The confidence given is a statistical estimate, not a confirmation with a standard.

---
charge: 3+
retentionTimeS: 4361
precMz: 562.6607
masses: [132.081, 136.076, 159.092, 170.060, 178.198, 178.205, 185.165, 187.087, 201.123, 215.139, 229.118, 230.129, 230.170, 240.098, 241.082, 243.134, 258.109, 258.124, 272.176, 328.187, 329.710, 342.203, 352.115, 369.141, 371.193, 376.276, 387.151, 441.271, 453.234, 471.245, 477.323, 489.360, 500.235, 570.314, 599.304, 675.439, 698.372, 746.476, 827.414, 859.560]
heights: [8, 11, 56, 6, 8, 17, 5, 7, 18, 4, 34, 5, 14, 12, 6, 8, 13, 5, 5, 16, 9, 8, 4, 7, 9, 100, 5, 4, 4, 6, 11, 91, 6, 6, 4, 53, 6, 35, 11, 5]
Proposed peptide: VEVLEQELAWLK(tmt), probability 0.99
Mods: a TMT 6/10/11-plex tag on K12; Backbone bonds with an ion: 10 of 11; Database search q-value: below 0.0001; Neutral mass: 1684.960 Da; Stretches of unproven order: V1-E2
Peak identities:
y1 376.276
y2 489.360
imm. W 159.092
y3 675.439
y4 746.476
b2 229.118
a2 201.123
b3 328.187
tag ion 230.170
internal EQ 258.109
internal EQ-H2O 240.098
b7 827.414
y3-NH3²⁺ 329.710
internal LEQ 371.193
internal EVL 342.203
internal LE 243.134
internal EQE-H2O 369.141
b5 570.314
b6 698.372
internal LEQE 500.235
internal EVLE 471.245
internal AW 258.124
y5 859.560
internal AW-CO 230.129
internal EQE 387.151
b4 441.271
internal LE-CO 215.139

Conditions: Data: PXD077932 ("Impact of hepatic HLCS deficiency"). Biological source: Mus musculus. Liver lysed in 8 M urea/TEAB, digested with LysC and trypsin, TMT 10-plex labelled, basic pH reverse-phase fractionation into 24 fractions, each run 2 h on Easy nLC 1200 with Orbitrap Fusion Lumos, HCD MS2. Recorded for this sample: run type: fraction series; material: liver; genotype: Hlcs floxed; time: 24 h fasted; tmt mix: eGFP-injected control and iCre-injected Hlcs liver knockout; fraction: 14. Digestion was done with trypsin. Fragment spectra were generated by HCD and measured on Orbitrap Fusion Lumos.